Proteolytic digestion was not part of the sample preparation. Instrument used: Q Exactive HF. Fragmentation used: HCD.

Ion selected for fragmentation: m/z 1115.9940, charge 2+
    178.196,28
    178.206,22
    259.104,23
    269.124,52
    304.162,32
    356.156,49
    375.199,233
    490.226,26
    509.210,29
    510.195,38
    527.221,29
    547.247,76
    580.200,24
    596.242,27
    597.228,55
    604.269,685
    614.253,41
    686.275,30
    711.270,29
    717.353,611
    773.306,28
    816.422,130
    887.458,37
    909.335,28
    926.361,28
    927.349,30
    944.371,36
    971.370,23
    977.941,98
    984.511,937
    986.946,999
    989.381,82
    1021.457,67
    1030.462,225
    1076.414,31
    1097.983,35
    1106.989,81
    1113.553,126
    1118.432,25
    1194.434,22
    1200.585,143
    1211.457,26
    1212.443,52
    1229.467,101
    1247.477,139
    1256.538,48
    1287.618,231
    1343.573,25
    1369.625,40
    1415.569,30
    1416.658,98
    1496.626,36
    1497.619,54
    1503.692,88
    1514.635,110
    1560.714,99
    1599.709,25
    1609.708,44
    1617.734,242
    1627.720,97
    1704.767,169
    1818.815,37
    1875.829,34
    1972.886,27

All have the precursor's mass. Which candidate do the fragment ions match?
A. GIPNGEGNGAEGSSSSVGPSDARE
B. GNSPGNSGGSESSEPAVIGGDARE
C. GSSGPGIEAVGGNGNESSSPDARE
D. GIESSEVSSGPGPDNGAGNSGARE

Candidate B.

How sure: 0.99
Ion assignments:
y21++ 986.946
y10 984.511
y6 604.269
y7 717.353
y17 1617.734
y3 375.199
y13 1287.618
y22++ 1030.462
y18 1704.767
y12 1200.585
b14 1247.477
y8 816.422
y11 1113.553
b17 1514.635
b14-H2O 1229.467
y16 1560.714
y21-H2O++ 977.941
y14 1416.658
b18 1627.720
y15 1503.692
parent-H2O++ 1106.989
y5 547.247
y22-H2O++ 1021.457
b7-NH3 597.228
b17-NH3 1497.619
int. PGN 269.124
b4 356.156
b18-H2O 1609.708
b7 614.253
b6-NH3 510.195
y9 887.458
y19 1818.815
b17-H2O 1496.626
b11 944.371
y20 1875.829
y2 304.162
b11-NH3 927.349
b16 1415.569
b6 527.221
b9-NH3 711.270
b6-H2O 509.210
b11-H2O 926.361
b7-H2O 596.242
y21 1972.886
y4 490.226
b13 1118.432
b3 259.104